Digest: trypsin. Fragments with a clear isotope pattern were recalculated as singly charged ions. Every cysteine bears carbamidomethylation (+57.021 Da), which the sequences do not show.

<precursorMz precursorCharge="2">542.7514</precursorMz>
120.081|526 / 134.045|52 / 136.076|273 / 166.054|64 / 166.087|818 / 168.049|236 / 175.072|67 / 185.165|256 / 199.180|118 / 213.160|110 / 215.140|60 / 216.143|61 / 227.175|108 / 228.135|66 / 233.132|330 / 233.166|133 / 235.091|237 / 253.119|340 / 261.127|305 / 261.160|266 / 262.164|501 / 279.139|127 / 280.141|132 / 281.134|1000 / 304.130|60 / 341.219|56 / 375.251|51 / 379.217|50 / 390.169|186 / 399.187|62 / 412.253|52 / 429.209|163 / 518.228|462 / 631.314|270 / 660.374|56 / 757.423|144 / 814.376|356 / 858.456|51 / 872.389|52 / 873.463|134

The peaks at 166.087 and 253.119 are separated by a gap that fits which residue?
That is a gap of 87.032, so it matches serine (S) (residue mass 87.032).

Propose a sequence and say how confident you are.
- M[Oxidation]IEQLNSSF: 99%

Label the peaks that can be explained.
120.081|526 [immonium F] / 134.045|52 [?] / 136.076|273 [?] / 166.054|64 [?] / 166.087|818 [y1] / 168.049|236 [?] / 175.072|67 [int SS] / 185.165|256 [?] / 199.180|118 [?] / 213.160|110 [?] / 215.140|60 [?] / 216.143|61 [?] / 227.175|108 [?] / 228.135|66 [int LN] / 233.132|330 [a2] / 233.166|133 [?] / 235.091|237 [?] / 253.119|340 [y2] / 261.127|305 [b2] / 261.160|266 [?] / 262.164|501 [?] / 279.139|127 [?] / 280.141|132 [?] / 281.134|1000 [?] / 304.130|60 [?] / 341.219|56 [?] / 375.251|51 [?] / 379.217|50 [?] / 390.169|186 [b3] / 399.187|62 [?] / 412.253|52 [?] / 429.209|163 [?] / 518.228|462 [b4] / 631.314|270 [b5] / 660.374|56 [?] / 757.423|144 [?] / 814.376|356 [b7-18] / 858.456|51 [?] / 872.389|52 [?] / 873.463|134 [?]

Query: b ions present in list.
b2, b3, b4 and b5.

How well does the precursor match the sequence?
The error is -2.2 ppm, given a calculated m/z of 542.7526.

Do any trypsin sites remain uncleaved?
None present.

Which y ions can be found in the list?
y1 and y2.